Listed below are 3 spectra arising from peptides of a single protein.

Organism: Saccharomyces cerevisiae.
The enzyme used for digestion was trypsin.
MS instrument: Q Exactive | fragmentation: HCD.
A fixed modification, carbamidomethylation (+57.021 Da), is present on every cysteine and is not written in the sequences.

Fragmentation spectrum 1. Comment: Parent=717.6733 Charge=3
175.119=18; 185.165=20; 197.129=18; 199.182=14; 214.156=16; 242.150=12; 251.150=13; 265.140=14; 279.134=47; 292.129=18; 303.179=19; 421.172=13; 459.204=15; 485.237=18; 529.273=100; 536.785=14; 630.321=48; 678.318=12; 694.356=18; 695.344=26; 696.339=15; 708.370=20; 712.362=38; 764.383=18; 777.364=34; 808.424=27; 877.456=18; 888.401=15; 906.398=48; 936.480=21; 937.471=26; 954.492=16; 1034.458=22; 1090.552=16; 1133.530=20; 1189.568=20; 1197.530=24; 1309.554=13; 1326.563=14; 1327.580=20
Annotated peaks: y1 = 175.119, y2 = 303.179, y4 = 529.273, y4^2+ = 265.140, y5 = 630.321, y6 = 777.364, y7 = 906.398, y8 = 1034.458, y9 = 1197.530, y10 = 1326.563, b2 = 242.150, b6 = 712.362, b8 = 954.492, y9-CH4SO = 1133.530, b6-H2O = 694.356, b6-NH3 = 695.344, b7-NH3 = 808.424, b8-H2O = 936.480, b8-NH3 = 937.471, a2 = 214.156, p-CH4SO^3+ = 696.339, internal YQ = 292.129, internal EYQ = 421.172
Possible identities:
1) QLEINNIEYQEM[Oxidation]TPEQR (99%)

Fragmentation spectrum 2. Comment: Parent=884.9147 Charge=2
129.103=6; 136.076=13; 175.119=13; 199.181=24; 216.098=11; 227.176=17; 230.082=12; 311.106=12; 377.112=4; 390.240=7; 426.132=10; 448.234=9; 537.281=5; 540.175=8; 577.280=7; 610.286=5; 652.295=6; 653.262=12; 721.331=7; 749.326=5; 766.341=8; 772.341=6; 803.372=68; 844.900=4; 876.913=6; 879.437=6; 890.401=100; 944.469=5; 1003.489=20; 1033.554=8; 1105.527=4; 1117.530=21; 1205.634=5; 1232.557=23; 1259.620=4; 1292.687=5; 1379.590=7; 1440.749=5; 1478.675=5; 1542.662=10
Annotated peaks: y1 = 175.119, y3 = 448.234, y4 = 577.280, y6 = 803.372, y7 = 890.401, y8 = 1003.489, y9 = 1117.530, y10 = 1232.557, y11 = 1379.590, y12 = 1542.662, b2 = 227.176, b3 = 390.240, b4 = 537.281, b5 = 652.295, b6 = 766.341, b7 = 879.437, b6-NH3 = 749.326, a2 = 199.181, internal YM[Oxidation] = 311.106, internal M[Oxidation]DN = 377.112, internal YM[Oxidation]D = 426.132, internal YM[Oxidation]DN = 540.175, Y immonium = 136.076
Possible identities:
1) LIYM[Oxidation]DNISPEECIR (99%)

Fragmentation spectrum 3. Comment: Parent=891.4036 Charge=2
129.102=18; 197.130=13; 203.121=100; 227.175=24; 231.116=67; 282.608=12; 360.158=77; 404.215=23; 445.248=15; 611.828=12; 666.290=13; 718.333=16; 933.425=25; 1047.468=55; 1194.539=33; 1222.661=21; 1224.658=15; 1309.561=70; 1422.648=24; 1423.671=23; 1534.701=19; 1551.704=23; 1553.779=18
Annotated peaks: y4 = 404.215, y7 = 718.333, y9 = 933.425, y10 = 1047.468, y11 = 1194.539, y12 = 1309.561, y13 = 1422.648, y14 = 1551.704, b2 = 231.116, b3 = 360.158, y1-H2O = 129.102, a2 = 203.121
Possible identities:
1) MVEIDFNNTGEQGAEK (99%)

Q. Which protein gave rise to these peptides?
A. Ribosome biogenesis protein BMS1 (BMS1, Q08965).

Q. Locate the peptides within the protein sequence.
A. MVEIDFNNTGEQGAEK (496-511), LIYMDNISPEECIR (552-565), QLEINNIEYQEMTPEQR (761-777).

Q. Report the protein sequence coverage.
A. 4%, that is 47 of 1183 residues.